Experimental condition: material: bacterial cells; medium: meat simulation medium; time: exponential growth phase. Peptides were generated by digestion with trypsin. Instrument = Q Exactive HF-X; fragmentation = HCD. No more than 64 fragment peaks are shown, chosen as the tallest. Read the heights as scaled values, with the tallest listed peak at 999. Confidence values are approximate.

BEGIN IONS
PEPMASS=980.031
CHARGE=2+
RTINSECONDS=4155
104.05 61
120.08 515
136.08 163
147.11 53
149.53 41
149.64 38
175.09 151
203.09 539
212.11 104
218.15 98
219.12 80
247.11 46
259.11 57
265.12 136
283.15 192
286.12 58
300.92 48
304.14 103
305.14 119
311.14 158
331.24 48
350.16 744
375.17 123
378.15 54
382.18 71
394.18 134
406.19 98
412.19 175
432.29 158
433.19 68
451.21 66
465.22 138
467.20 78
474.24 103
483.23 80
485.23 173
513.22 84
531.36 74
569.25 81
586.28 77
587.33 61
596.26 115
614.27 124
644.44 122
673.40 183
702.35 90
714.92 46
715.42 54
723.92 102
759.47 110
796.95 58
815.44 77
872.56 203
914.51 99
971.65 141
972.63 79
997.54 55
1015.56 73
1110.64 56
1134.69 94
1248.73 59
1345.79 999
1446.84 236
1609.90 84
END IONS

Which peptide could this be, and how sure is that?
MAFYTPNYVLDLVTLAK [near certain, 99%]

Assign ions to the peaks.
- y1, 147.11
- y2, 218.15
- y3, 331.24
- y4, 432.29
- y5, 531.36
- y6, 644.44
- y7, 759.47
- y8, 872.56
- y10, 1134.69
- y11, 1248.73
- y12, 1345.79
- y12^2, 673.40
- y13, 1446.84
- y13^2, 723.92
- y14, 1609.90
- y16^2, 914.51
- b2, 203.09
- b3, 350.16
- b4, 513.22
- b5, 614.27
- y13-H2O^2, 714.92
- b5-H2O, 596.26
- a2, 175.09
- a4, 485.23
- a5, 586.28
- PN internal, 212.11
- AF internal, 219.12
- YT-H2O internal, 247.11
- YT internal, 265.12
- FY-CO internal, 283.15
- FY internal, 311.14
- PNY internal, 375.17
- AFY internal, 382.18
- FYT-H2O internal, 394.18
- FYT internal, 412.19
- PNYV internal, 474.24
- AFYT internal, 483.23
- PNYVLD internal, 702.35
- Imm-M, 104.05
- Imm-F, 120.08
- Imm-Y, 136.08
- y13-H2O^2+i, 715.42

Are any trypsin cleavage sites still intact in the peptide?
No missed sites.

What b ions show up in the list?
b2, b3, b4 and b5.